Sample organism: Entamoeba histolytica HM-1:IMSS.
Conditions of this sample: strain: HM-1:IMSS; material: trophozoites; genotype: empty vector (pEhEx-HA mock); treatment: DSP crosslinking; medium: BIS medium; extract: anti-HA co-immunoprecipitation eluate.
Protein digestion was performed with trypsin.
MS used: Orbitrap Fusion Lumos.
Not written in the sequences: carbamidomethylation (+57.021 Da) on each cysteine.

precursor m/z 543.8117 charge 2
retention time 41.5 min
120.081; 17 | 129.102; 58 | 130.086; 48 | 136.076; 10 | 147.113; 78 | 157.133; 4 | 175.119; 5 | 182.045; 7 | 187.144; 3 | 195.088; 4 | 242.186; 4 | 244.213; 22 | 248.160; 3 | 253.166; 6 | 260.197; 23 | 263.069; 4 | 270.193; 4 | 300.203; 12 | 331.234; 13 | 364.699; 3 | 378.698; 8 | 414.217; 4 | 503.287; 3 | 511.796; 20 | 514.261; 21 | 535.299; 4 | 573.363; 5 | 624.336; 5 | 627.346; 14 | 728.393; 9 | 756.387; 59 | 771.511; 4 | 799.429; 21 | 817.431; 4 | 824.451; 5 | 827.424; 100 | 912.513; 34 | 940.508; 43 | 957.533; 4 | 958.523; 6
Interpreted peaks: 147.11 y1; 260.20 y2; 331.23 y3; 573.36 y5; 817.43 y7; 270.19 b2; 514.26 b4; 627.35 b5; 756.39 b6; 378.70 b6^2+; 827.42 b7; 414.22 b7^2+; 940.51 b8; 129.10 y1-H2O; 130.09 y1-NH3; 242.19 y2-H2O; 253.17 b2-NH3; 728.39 a6; 799.43 a7; 912.51 a8; 535.30 precursor-NH3^2+
Possible peptides: {"LREDIEALK": 0.99}
Modified residues: none | Elemental formula: C47H83N13O16 | Calculated monoisotopic mass: 1085.6081 Da | Precursor mass error: +0.7 ppm | Intensity explained: 80% | Bonds covered: 6 of 8 | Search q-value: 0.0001 | Precursor neutral mass: 1085.609 Da | Residues the ladder does not order: L1-R2, E3-D4